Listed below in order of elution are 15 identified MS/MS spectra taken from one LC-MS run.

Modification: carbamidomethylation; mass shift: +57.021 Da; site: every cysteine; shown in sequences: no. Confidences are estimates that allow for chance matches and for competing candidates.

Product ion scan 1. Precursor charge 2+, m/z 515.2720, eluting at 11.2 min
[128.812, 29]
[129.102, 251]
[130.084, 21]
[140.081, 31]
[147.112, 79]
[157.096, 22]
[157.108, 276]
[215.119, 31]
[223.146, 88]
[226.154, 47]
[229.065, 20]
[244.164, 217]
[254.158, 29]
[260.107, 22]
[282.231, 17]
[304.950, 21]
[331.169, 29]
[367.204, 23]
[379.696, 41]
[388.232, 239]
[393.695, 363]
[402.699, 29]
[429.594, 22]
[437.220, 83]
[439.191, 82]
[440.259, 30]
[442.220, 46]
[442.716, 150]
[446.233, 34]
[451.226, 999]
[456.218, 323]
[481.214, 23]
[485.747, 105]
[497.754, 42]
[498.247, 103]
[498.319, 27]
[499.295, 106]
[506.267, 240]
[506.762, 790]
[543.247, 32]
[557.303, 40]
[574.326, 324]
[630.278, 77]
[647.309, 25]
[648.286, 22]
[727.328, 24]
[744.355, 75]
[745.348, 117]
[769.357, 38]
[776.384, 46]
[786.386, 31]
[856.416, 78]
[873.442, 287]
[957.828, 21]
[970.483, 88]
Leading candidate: RPSDSSRPK
Confidence in the match: confident
Could also be: -
Taxon: Mus musculus
Assigned peaks:
ion	m/z
y1	147.112
y2	244.164
y5	574.326
y7	776.384
y8	873.442
y8++	437.220
b2	254.158
b4	456.218
b5	543.247
b6	630.278
b7	786.386
b7++	393.695
b8++	442.220
y1-H2O	129.102
y1-NH3	130.084
y2-H2O	226.154
y5-NH3	557.303
y7-H2O++	379.696
y8-NH3	856.416
b4-NH3	439.191
b7-NH3	769.357
prec-H2O++	506.267
prec-NH3++	506.762
internal SSR	331.169

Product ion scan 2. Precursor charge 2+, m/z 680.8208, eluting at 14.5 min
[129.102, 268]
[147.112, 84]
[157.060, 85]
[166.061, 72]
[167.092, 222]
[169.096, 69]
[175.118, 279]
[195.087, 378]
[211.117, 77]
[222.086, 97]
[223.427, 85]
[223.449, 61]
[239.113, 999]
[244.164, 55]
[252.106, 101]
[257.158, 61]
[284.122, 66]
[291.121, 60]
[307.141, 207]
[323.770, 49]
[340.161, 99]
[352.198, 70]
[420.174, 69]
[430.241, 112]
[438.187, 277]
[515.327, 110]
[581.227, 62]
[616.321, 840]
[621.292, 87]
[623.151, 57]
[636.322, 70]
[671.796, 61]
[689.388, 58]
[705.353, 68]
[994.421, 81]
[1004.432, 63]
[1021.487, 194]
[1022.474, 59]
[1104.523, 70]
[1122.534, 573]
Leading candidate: THTGERPFQCK
Confidence in the match: fairly confident
Could also be: -
Taxon: Mus musculus
Assigned peaks:
ion	m/z
y1	147.112
y2	307.141
y8	1021.487
y9	1122.534
b2	239.113
b3	340.161
y1-H2O	129.102
y9-H2O	1104.523
y10-H2O++	621.292
a2	211.117

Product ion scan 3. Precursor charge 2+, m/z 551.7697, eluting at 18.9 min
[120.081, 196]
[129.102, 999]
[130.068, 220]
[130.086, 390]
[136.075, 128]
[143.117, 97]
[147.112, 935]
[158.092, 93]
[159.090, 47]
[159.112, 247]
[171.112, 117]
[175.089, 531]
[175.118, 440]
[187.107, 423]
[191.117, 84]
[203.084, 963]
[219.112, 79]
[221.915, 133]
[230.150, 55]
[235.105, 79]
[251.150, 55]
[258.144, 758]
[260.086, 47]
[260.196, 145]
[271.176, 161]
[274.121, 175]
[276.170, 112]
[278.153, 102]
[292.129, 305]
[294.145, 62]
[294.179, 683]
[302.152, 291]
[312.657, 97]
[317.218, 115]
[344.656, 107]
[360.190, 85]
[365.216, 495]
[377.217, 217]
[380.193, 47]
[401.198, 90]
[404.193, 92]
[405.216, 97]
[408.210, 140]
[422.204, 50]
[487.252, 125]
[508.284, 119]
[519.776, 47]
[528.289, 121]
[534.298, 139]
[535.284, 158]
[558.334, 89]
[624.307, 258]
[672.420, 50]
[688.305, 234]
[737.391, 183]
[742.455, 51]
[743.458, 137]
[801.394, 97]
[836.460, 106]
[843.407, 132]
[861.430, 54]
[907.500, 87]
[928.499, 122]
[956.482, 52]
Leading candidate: MAVLHEQM(ox)K
Confidence in the match: confident
Could also be: -
Taxon: Mus musculus
Assigned peaks:
ion	m/z
y1	147.112
y2	294.145
y3	422.204
y5	688.305
y5++	344.656
y6	801.394
y6++	401.198
b2	203.084
b3	302.152
y1-H2O	129.102
y1-NH3	130.086
y2-CH4SO	230.150
y3-H2O	404.193
y4-CH4SO	487.252
y5-CH4SO	624.307
y5-CH4SO++	312.657
y6-CH4SO	737.391
y7-CH4SO	836.460
y8-CH4SO	907.500
a2	175.089
internal LHE	380.193

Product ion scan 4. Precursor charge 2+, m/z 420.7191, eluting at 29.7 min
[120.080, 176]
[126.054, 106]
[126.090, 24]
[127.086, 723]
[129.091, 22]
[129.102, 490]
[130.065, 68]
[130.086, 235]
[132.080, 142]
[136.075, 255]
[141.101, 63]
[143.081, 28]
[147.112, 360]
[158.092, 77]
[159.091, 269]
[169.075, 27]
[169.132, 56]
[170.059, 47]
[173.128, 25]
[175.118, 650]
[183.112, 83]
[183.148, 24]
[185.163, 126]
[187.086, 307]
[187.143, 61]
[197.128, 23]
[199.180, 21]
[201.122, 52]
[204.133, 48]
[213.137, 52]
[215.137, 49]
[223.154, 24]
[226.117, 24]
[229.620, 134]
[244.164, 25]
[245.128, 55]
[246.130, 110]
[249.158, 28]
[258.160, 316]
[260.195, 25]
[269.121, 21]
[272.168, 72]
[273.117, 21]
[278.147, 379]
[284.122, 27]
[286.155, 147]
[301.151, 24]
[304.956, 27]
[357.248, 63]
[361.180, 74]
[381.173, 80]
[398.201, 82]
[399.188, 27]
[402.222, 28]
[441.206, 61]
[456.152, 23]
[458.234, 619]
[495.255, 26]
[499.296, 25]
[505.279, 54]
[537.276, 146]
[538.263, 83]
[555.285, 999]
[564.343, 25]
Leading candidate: VWPPADR
Confidence in the match: fairly confident
Could also be: -
Taxon: Mus musculus
Assigned peaks:
ion	m/z
y1	175.118
y3	361.180
y4	458.234
y4++	229.620
y5	555.285
y5++	278.147
b2	286.155
y1-NH3	158.092
y2-NH3	273.117
y4-NH3	441.206
y5-H2O	537.276
y5-NH3	538.263
a2	258.160
internal PAD	284.122
internal PPAD	381.173
immonium W	159.091

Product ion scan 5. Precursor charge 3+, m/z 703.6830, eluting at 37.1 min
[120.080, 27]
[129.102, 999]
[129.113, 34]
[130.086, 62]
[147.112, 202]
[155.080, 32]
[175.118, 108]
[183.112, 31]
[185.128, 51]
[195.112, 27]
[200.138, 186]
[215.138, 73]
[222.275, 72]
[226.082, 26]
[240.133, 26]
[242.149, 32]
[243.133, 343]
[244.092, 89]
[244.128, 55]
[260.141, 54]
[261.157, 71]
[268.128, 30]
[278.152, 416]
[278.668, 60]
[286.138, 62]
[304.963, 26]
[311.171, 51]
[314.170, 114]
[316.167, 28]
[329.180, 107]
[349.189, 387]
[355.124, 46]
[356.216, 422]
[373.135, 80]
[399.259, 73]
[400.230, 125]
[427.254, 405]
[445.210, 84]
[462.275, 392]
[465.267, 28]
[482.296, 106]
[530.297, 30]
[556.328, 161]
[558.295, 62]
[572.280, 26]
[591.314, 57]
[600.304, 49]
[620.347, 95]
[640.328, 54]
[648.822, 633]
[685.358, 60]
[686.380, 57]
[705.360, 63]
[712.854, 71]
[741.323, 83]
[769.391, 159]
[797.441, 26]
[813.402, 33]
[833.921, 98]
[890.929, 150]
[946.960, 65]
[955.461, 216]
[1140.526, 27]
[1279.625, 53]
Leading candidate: AKENELQPGPWSTDRPAGR
Confidence in the match: confident
Could also be: -
Taxon: Mus musculus
Assigned peaks:
ion	m/z
y1	175.118
y4	400.230
y5	556.328
y5++	278.668
y11++	600.304
y12++	648.822
y13++	712.854
y14++	769.391
y15++	833.921
y16++	890.929
y17++	955.461
b2	200.138
b3	329.180
b6	685.358
b7	813.402
y12-NH3	1279.625
y17-NH3++	946.960
b2-NH3	183.112
b3-H2O	311.171
internal ENE-H2O	355.124
internal ENE	373.135
immonium R	129.113

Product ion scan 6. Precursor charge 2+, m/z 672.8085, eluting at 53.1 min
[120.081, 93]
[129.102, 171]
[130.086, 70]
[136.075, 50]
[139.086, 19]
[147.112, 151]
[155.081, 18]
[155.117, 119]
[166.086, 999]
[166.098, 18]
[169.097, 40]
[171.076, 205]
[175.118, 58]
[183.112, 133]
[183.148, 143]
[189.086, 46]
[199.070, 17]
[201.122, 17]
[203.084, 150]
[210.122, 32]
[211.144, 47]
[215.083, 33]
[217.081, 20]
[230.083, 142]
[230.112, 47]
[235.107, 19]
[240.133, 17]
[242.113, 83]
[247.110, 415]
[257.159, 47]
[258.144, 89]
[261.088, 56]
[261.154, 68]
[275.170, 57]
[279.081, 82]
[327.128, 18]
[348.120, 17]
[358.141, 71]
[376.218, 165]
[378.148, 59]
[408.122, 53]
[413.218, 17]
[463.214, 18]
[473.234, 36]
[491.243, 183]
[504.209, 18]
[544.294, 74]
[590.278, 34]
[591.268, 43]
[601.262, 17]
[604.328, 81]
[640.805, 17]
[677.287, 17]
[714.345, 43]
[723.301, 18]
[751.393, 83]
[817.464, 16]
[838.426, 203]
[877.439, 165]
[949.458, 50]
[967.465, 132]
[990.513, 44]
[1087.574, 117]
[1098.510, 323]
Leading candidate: VM(ox)MESFIDTQK
Confidence in the match: confident
Could also be: -
Taxon: Mus musculus
Assigned peaks:
ion	m/z
y1	147.112
y2	275.170
y3	376.218
y4	491.243
y5	604.328
y6	751.393
y7	838.426
y8	967.465
y9	1098.510
b2	247.110
b3	378.148
y1-H2O	129.102
y1-NH3	130.086
y2-H2O	257.159
y2-NH3	258.144
y4-H2O	473.234
y8-H2O	949.458
b2-CH4SO	183.112
internal MES	348.120
internal M(ox)ME	408.122
internal SFID	463.214
immonium F	120.081

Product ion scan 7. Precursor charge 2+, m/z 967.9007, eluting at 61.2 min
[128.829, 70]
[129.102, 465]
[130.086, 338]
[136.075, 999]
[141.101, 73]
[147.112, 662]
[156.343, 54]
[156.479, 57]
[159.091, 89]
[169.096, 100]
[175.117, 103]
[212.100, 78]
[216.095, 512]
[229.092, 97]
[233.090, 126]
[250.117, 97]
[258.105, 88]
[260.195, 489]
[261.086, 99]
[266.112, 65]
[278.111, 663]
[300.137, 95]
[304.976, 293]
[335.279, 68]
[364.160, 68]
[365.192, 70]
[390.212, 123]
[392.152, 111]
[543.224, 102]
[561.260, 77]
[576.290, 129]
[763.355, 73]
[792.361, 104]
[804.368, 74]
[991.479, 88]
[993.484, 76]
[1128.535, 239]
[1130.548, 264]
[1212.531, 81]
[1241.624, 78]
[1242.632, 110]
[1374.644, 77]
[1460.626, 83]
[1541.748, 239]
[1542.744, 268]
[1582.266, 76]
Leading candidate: TNMQTM(ox)YEQSEWGWK
Confidence in the match: confident
Could also be: -
Taxon: Mus musculus
Assigned peaks:
ion	m/z
y1	147.112
y3	390.212
y4	576.290
y6	792.361
y9	1212.531
y11	1460.626
b2	216.095
y1-H2O	129.102
y1-NH3	130.086
immonium Y	136.075
immonium W	159.091

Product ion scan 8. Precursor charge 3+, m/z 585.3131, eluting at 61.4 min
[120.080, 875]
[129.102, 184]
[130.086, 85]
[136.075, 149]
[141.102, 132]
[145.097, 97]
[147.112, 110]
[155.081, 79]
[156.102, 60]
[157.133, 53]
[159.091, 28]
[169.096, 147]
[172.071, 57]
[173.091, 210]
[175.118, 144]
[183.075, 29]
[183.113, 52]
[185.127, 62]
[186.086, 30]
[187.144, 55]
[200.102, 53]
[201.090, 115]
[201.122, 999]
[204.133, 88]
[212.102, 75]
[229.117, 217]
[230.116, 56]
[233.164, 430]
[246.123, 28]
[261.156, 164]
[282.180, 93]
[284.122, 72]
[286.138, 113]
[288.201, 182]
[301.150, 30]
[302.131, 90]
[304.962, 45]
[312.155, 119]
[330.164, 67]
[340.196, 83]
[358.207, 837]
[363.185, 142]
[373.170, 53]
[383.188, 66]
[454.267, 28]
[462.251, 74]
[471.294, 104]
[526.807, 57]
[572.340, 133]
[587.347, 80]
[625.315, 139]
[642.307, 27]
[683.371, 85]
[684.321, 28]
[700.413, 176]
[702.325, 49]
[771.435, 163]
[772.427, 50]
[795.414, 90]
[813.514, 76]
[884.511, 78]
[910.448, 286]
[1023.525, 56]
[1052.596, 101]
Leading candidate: DITAEATPALAQTLPGGK
Confidence in the match: confident
Could also be: -
Taxon: Mus musculus
Assigned peaks:
ion	m/z
y1	147.112
y2	204.133
y3	261.156
y4	358.207
y5	471.294
y6	572.340
y8	771.435
y9	884.511
y11	1052.596
y11++	526.807
b2	229.117
b3	330.164
b7	702.325
y1-H2O	129.102
y1-NH3	130.086
y4-H2O	340.196
y5-NH3	454.267
y7-NH3	683.371
b3-H2O	312.155
b4-H2O	383.188
b7-H2O	684.321
a2	201.122
internal PA-CO	141.102
internal TA-CO	145.097
internal PG	155.081
internal AL-CO	157.133
internal PA	169.096
internal TA	173.091
internal AL	185.127
internal AQ	200.102
internal PGG	212.102
internal PAL	282.180
internal TAE-H2O	284.122
internal AQT	301.150
internal TAE	302.131
internal TAEA	373.170

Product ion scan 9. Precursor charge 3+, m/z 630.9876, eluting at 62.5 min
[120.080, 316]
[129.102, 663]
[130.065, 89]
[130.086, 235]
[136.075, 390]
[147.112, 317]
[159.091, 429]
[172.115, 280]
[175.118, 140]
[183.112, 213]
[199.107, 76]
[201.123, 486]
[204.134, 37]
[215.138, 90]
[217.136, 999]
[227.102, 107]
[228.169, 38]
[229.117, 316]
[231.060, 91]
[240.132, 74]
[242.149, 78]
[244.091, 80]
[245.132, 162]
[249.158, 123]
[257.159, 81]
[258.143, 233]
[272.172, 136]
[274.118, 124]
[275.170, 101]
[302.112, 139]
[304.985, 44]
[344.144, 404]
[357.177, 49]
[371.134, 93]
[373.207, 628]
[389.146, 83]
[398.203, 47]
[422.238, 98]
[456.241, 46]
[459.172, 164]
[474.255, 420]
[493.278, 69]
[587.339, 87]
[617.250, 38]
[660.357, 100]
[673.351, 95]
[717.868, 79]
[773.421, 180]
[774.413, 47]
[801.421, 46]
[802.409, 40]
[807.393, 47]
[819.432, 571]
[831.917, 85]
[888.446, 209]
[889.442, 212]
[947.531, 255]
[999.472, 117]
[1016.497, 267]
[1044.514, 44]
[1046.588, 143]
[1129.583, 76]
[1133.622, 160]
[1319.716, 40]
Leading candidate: IDDIDWSVKPTQAFQK
Confidence in the match: confident
Could also be: -
Taxon: Mus musculus
Assigned peaks:
ion	m/z
y1	147.112
y2	275.170
y3	422.238
y4	493.278
y7	819.432
y8	947.531
y9	1046.588
y10	1133.622
y11	1319.716
y11++	660.357
y12++	717.868
y13++	774.413
y14++	831.917
y15++	889.442
b2	229.117
b3	344.144
y1-H2O	129.102
y1-NH3	130.086
y2-H2O	257.159
y2-NH3	258.143
y7-H2O	801.421
y7-NH3	802.409
a2	201.123
internal PT	199.107
internal VK	228.169
internal DD	231.060
internal WS	274.118
internal DW	302.112
internal DWS-H2O	371.134
internal DWS	389.146
internal PTQA	398.203
internal DDID	459.172
immonium F	120.080
immonium W	159.091
Probable co-eluting peptide: MLQDWITPEK/2 at m/z 630.81, with b2 245.132, y3 373.207, y4 474.255, y5 587.339, y6 773.421, y7 888.446, y8 1016.497, y9 1129.583

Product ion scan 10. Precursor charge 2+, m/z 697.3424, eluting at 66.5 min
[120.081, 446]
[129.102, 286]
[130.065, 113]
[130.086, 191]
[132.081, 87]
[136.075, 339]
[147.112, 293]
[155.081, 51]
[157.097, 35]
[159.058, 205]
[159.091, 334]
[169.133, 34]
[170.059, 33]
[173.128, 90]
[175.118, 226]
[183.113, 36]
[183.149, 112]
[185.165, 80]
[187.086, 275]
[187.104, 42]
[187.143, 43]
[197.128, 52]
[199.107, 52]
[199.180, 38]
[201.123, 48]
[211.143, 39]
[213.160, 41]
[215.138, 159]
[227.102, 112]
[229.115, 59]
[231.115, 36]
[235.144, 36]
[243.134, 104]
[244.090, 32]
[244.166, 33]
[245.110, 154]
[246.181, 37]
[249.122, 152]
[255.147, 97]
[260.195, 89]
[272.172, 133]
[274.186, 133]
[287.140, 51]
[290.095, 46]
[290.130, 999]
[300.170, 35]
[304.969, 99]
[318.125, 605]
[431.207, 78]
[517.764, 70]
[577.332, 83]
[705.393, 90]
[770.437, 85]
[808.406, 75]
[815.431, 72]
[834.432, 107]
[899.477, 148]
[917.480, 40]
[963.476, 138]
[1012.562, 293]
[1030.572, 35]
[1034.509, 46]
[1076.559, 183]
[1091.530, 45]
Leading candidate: MWLEEQGM(ox)ILK
Confidence in the match: confident
Could also be: -
Taxon: Mus musculus
Assigned peaks:
ion	m/z
y1	147.112
y2	260.195
y5	577.332
y6	705.393
y7	834.432
y8	963.476
y9	1076.559
b2	318.125
b3	431.207
y1-H2O	129.102
y1-NH3	130.086
y7-CH4SO	770.437
y8-CH4SO	899.477
y9-CH4SO	1012.562
a2	290.130
immonium W	159.091

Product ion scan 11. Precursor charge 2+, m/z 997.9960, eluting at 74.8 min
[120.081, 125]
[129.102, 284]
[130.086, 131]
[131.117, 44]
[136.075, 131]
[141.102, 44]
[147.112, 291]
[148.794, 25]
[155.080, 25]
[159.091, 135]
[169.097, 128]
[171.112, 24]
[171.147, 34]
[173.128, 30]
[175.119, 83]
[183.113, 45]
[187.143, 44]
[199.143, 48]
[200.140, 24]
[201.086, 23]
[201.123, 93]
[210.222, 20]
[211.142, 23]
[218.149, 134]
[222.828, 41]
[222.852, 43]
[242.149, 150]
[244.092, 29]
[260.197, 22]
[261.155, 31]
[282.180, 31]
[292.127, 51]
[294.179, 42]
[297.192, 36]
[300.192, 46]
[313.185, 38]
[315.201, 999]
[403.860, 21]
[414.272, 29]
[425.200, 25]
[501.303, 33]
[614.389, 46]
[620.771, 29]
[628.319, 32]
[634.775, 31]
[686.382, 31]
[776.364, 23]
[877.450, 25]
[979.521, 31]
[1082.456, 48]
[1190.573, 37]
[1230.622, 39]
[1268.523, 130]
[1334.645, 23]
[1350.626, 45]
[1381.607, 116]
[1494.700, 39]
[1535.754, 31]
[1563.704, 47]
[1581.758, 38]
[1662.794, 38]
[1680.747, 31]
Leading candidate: LQAEWHDSDWILSVPAK
Confidence in the match: confident
Could also be: -
Taxon: Mus musculus
Assigned peaks:
ion	m/z
y1	147.112
y2	218.149
y3	315.201
y4	414.272
y5	501.303
y6	614.389
y11	1230.622
b2	242.149
b3	313.185
b5	628.319
b9	1082.456
b10	1268.523
b10++	634.775
b11	1381.607
b12	1494.700
b13	1581.758
y1-H2O	129.102
y1-NH3	130.086
y2-H2O	200.140
y2-NH3	201.123
y3-H2O	297.192
y13-H2O	1535.754
b4-NH3	425.200
b13-H2O	1563.704
b14-H2O	1662.794
internal PA-CO	141.102
internal PA	169.097
internal AE	201.086
internal LSV-H2O	282.180
internal LSV	300.192
immonium W	159.091

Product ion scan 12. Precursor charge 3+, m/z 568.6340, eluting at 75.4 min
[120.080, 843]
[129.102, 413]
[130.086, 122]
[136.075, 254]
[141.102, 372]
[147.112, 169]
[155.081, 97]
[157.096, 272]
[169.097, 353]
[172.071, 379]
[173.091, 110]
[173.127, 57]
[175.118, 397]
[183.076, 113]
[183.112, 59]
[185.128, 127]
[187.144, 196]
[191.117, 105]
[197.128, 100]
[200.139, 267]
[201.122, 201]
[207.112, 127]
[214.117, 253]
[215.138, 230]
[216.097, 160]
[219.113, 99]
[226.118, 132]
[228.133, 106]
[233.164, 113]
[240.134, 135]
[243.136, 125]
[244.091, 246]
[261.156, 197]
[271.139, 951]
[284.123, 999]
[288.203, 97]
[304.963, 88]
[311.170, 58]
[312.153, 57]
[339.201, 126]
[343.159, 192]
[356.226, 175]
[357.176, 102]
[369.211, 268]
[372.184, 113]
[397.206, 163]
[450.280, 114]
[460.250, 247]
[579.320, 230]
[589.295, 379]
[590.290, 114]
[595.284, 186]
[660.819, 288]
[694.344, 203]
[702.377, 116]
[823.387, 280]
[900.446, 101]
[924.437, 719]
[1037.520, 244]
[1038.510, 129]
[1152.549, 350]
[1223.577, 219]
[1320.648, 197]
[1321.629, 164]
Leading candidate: VNEIAFINTLEAQNK
Confidence in the match: confident
Could also be: -
Taxon: Mus musculus
Assigned peaks:
ion	m/z
y1	147.112
y2	261.156
y4	460.250
y5	589.295
y6	702.377
b2	214.117
b3	343.159
y1-H2O	129.102
y1-NH3	130.086
y3-NH3	372.184
y8-NH3	900.446
immonium F	120.080

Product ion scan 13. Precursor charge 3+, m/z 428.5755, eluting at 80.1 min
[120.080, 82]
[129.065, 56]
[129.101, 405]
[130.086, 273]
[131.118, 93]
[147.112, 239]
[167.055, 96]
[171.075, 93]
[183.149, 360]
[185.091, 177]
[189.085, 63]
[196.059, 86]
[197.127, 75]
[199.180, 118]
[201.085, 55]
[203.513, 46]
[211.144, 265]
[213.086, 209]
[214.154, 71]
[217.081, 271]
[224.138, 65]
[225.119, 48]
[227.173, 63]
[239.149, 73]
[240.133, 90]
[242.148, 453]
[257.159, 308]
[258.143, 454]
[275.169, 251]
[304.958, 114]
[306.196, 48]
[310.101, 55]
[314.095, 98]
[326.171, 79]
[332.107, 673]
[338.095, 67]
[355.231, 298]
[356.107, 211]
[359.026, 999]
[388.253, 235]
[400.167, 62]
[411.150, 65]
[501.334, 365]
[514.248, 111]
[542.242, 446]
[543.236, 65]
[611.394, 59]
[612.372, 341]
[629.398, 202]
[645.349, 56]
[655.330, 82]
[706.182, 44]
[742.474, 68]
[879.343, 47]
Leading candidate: TDDPLLQLLQK
Confidence in the match: confident
Could also be: -
Taxon: Mus musculus
Assigned peaks:
ion	m/z
y1	147.112
y2	275.169
y3	388.253
y4	501.334
y5	629.398
y6	742.474
b2	217.081
b3	332.107
b5	542.242
b6	655.330
y1-H2O	129.101
y1-NH3	130.086
y2-H2O	257.159
y2-NH3	258.143
y5-NH3	612.372
b3-H2O	314.095
b4-H2O	411.150
a2	189.085
a5	514.248
internal PL-CO	183.149
internal DP-CO	185.091
internal LL-CO	199.180
internal PL	211.144
internal DP	213.086
internal LQ-CO	214.154
internal LL	227.173
internal LQ	242.148
internal DPL	326.171
internal LLQ	355.231

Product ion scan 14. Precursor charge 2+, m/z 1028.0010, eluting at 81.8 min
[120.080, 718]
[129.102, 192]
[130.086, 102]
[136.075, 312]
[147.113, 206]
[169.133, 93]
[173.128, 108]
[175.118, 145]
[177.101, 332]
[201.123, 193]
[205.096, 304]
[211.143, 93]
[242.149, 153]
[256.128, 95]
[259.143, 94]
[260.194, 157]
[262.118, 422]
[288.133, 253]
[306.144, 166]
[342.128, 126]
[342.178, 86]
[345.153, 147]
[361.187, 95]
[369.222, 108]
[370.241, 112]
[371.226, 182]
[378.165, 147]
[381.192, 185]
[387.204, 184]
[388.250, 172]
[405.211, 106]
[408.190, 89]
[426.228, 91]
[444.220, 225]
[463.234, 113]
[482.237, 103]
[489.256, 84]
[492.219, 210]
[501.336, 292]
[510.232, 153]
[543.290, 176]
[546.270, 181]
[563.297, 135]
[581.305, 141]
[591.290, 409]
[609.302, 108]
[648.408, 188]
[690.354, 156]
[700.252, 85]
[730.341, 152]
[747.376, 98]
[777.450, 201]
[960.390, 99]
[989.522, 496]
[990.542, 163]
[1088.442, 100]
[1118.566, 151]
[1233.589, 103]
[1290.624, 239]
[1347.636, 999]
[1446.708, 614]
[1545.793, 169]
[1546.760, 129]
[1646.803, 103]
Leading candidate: GFGFTVVGGDEPDEFLQIK
Confidence in the match: confident
Could also be: -
Taxon: Mus musculus
Assigned peaks:
ion	m/z
y1	147.113
y2	260.194
y3	388.250
y4	501.336
y5	648.408
y6	777.450
y8	989.522
y9	1118.566
y10	1233.589
y11	1290.624
y12	1347.636
y13	1446.708
y14	1545.793
y15	1646.803
b2	205.096
b3	262.118
b5	510.232
b6	609.302
y1-H2O	129.102
y1-NH3	130.086
y3-H2O	370.241
y3-NH3	371.226
b5-H2O	492.219
b6-H2O	591.290
b7-H2O	690.354
b8-H2O	747.376
a2	177.101
a5	482.237
a6	581.305
internal TV-CO	173.128
internal TV	201.123
internal LQ	242.149
internal GFT-H2O	288.133
internal GFT	306.144
internal DEP	342.128
internal GFTV	405.211
internal PDEFLQ	730.341
immonium F	120.080

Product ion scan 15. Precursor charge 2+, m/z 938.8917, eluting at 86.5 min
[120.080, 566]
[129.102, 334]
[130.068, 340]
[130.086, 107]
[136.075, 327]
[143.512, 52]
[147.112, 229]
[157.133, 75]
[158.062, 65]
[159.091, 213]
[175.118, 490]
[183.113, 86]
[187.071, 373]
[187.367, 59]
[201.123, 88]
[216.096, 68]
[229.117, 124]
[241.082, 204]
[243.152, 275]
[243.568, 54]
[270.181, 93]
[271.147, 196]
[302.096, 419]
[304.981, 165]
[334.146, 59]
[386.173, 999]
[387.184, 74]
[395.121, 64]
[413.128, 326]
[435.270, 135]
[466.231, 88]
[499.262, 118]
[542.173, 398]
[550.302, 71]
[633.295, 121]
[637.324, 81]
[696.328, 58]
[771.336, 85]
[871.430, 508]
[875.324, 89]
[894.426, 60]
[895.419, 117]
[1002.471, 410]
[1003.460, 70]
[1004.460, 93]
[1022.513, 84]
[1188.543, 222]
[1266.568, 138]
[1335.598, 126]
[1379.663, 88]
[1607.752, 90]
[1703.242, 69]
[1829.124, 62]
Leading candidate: (pyro)-QEDGEFWMSFSDFLR
Confidence in the match: confident
Could also be: -
Assigned peaks:
ion	m/z
y1	175.118
y3	435.270
y4	550.302
y5	637.324
y7	871.430
y8	1002.471
y9	1188.543
y10	1335.598
b2	241.082
b4	413.128
b5	542.173
b7	875.324
b4-H2O	395.121
internal EDG	302.096
immonium F	120.080
immonium W	159.091

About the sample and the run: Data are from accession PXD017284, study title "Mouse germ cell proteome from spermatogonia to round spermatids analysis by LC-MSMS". Derived from Mus musculus. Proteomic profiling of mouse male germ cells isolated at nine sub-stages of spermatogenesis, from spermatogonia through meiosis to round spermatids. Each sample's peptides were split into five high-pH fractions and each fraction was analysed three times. The proteins had been digested by trypsin. Data were collected with HCD fragmentation on Q Exactive HF.